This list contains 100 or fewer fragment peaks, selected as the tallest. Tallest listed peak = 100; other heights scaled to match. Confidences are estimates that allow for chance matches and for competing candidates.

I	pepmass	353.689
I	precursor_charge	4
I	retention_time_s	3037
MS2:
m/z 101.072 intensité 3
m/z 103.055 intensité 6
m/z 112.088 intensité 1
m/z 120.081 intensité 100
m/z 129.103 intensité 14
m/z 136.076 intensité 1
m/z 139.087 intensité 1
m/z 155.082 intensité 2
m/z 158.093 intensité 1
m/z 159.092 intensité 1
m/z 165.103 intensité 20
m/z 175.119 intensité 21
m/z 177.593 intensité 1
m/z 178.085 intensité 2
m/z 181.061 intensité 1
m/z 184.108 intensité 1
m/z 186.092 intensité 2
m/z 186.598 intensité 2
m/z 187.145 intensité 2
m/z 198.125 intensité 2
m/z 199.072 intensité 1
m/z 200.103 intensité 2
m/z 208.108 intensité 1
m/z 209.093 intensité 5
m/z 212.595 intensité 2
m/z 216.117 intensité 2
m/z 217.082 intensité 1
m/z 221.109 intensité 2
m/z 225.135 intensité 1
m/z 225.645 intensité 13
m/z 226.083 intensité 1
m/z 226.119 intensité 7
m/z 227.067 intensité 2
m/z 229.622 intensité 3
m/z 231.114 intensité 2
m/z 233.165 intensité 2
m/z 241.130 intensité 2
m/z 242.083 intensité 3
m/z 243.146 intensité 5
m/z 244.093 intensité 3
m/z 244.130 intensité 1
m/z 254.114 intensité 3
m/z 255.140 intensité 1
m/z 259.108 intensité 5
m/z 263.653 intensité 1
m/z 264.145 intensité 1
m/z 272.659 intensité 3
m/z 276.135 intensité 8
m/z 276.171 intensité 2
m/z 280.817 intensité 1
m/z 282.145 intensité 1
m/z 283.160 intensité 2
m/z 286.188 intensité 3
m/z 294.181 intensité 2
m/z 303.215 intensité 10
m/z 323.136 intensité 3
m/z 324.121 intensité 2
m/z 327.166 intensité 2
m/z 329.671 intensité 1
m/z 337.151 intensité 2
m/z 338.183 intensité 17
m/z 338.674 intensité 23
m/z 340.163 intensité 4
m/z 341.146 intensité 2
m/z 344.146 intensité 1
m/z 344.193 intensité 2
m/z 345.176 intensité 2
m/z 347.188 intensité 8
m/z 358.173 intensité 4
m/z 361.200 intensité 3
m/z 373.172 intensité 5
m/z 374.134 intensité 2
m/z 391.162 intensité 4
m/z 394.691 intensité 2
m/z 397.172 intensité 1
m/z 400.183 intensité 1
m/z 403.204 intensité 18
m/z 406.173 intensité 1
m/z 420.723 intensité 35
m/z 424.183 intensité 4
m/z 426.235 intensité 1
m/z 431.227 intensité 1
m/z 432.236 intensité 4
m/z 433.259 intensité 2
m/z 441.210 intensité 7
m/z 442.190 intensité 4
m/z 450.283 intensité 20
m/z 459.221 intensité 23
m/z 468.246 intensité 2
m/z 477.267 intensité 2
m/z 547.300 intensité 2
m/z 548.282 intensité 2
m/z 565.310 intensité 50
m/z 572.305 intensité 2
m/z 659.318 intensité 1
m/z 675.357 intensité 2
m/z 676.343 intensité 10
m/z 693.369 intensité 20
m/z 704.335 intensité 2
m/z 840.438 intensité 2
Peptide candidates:
1. NKDTLFQDFKR, almost certain
Elemental formula: C63H98N18O19
Matched intensity: 73%
Protein: Unconventional myosin-Id (MYO1D, O94832)
Precursor neutral mass: 1410.727 Da
Order taken from the database: N1-K2
Ions assigned: 175.119 (y1), 303.215 (y2), 450.283 (y3), 225.645 (y3++), 565.310 (y4), 283.160 (y4++), 693.369 (y5), 347.188 (y5++), 840.438 (y6), 420.723 (y6++), 280.817 (y6+++), 477.267 (y7++), 243.146 (b2), 358.173 (b3), 459.221 (b4), 572.305 (b5), 158.093 (y1-NH3), 286.188 (y2-NH3), 433.259 (y3-NH3), 547.300 (y4-H2O), 548.282 (y4-NH3), 675.357 (y5-H2O), 676.343 (y5-NH3), 338.183 (y5-H2O++), 338.674 (y5-NH3++), 225.135 (b2-H2O), 226.119 (b2-NH3), 340.163 (b3-H2O), 341.146 (b3-NH3), 441.210 (b4-H2O), 442.190 (b4-NH3), 221.109 (b4-H2O++), 431.227 (a4), 199.072 (internal DT-H2O), 217.082 (internal DT), 244.093 (internal QD), 244.130 (internal KD), 276.135 (internal FQ), 276.171 (internal FK), 327.166 (internal KDT-H2O), 345.176 (internal KDT), 391.162 (internal FQD), 101.072 (Imm-Q), 112.088 (Imm-R-NH3), 120.081 (Imm-F)

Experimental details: The origin of the sample is Homo sapiens. Sample conditions: material: bladder tissue; method: LC-MS/MS, Q Exactive HF. enzyme=trypsin. Peptide fragmentation: HCD.